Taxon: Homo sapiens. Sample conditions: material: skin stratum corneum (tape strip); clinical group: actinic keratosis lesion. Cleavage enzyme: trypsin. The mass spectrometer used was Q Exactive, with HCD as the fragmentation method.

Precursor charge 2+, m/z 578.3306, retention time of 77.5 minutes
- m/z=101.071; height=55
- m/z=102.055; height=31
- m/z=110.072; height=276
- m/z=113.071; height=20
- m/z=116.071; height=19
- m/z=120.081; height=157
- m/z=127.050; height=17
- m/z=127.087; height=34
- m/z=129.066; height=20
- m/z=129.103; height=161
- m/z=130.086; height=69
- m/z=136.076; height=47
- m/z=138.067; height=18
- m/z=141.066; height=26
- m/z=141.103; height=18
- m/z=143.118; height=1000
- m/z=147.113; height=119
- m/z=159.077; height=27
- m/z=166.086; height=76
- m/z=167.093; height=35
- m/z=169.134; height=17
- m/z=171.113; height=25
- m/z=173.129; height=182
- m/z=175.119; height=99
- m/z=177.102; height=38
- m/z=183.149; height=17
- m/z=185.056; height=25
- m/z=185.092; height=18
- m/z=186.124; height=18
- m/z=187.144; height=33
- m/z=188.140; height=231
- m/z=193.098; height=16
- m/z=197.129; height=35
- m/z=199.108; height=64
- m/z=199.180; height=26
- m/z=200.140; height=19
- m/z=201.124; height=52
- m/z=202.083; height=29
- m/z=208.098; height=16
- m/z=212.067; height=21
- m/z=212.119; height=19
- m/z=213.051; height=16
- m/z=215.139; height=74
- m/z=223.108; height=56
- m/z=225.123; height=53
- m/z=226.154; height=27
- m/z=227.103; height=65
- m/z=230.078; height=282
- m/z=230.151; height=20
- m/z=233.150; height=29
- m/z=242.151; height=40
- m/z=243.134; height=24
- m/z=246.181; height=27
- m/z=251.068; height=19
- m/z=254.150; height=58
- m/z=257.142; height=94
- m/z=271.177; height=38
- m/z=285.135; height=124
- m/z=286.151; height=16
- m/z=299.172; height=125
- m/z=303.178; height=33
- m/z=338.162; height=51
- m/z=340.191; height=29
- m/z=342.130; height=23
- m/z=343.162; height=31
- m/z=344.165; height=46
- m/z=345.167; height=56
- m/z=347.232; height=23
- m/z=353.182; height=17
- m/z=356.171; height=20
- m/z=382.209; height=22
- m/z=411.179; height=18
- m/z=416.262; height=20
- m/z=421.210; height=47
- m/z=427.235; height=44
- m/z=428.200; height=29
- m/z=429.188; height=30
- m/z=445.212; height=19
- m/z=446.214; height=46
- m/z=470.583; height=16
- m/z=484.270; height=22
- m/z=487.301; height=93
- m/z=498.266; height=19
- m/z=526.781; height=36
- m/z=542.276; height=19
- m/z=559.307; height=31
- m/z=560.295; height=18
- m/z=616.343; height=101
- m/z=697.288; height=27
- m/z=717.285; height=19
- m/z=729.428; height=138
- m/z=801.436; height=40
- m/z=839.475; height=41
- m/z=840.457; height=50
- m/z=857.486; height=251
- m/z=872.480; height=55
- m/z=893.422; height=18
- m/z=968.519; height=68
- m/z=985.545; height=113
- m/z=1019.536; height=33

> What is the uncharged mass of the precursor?
The expression (m/z − 1.00728) × 2 evaluates to 1154.647 Da.

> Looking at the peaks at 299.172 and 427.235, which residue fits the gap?
Observed 128.063, residue mass 128.059, matched to glutamine (Q).

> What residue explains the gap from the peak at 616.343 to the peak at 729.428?
Observed 113.085, residue mass 113.084, matched to leucine or isoleucine (L/I).

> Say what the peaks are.
175.119 is y1 +R, 303.178 is y2 +Q, 416.262 is y3 +L, 487.301 is y4 +A, 616.343 is y5 +E, 729.428 is y6 +L, 857.486 is y7 +Q, 985.545 is y8 +Q, 171.113 is b1 +(cam)-I, 299.172 is b2 +Q, 427.235 is b3 +Q, 286.151 is y2-17, 839.475 is y7-18, 840.457 is y7-17, 968.519 is y8-17, 484.270 is y8-18(2+), 143.118 is a1, 271.177 is a2, 101.071 is immonium Q, 102.055 is immonium E

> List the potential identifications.
(cam)-IQQLEALQR (confidence 85%)